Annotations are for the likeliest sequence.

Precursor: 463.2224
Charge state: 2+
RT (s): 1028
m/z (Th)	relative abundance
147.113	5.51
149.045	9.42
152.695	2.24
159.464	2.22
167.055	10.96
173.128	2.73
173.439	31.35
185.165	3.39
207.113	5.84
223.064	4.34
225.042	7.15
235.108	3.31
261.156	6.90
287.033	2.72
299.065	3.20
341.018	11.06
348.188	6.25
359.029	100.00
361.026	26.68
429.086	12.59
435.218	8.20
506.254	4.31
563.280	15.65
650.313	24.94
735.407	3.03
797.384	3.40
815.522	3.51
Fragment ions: 147.113 (y1); 261.156 (y3); 348.188 (y4); 435.218 (y5); 506.254 (y6); 563.280 (y7); 650.313 (y8); 797.384 (y9)
Best match: GAFSGASSGGK (firm, 99%)
Elemental formula: C38H60N12O15 | Theoretical neutral mass: 924.4301 Da | Share of listed intensity explained: 23% | Backbone bonds with an ion: 8 of 10 | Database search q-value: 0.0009 | Protein match: Transcriptional regulator, sigma-54-dependent (CD630_31860, Q181V1) | Position in protein: 347-357 | Taxon: Clostridioides difficile | Observed mass: 924.430 Da | Stretches of unproven order: G1-A2

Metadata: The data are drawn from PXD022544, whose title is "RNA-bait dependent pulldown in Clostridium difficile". Sample from Clostridioides difficile 630. Conditions of this sample: strain: 630; material: cell lysate; extract: RNA-bait pull-down eluate (streptavidin beads). Proteolytic enzyme: trypsin. Instrument = Orbitrap Fusion; fragmentation = HCD.